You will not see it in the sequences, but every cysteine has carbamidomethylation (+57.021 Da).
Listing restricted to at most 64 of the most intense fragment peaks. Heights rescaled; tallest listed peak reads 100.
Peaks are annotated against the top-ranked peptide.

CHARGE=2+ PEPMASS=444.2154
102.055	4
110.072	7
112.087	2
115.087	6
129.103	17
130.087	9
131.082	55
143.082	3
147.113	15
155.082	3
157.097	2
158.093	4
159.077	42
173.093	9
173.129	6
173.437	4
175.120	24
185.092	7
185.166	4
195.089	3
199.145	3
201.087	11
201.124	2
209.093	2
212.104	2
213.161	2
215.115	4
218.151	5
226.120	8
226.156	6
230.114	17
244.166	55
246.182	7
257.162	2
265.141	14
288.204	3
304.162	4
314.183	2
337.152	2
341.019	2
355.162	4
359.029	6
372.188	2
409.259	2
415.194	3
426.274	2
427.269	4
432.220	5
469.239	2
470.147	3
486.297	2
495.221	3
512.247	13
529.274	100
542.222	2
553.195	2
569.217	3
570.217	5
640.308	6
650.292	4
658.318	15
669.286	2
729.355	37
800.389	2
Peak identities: 175.120 y1 +R | 304.162 y2 +E | 432.220 y3 +Q | 529.274 y4 +P | 265.141 y4^2+ | 658.318 y5 +E | 729.355 y6 +A | 800.389 y7 +A | 159.077 b2 +SA | 230.114 b3 +A | 158.093 y1-17 | 415.194 y3-17 | 512.247 y4-17 | 640.308 y5-18 | 212.104 b3-18 | 131.082 a2 | 115.087 internal AA-28 | 143.082 internal AA | 173.093 internal AE-28 | 201.087 internal AE | 226.120 internal PQ | 337.152 internal EPQ-18 | 355.162 internal EPQ | 102.055 Imm-E | 112.087 Imm-R-17
Call: SAAEPQER
Probability: 99%
Other contenders: -
Formula: C35H58N12O15; Monoisotopic mass: 886.4145 Da; Share of listed intensity explained: 64%; Bond coverage: 7 of 7; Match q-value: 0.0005; Residues whose order the peaks leave open: none

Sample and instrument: Source organism: Arabidopsis thaliana. The sample: strain: T87 cell line; material: cultured cells; genotype: stably expressing 3xFLAG-10xHis-NRPE1 and GFP; extract: anti-FLAG affinity purified Pol V complex; medium: JPL3 medium. Digestion protease: trypsin. MS/MS on Q Exactive, fragmentation by HCD.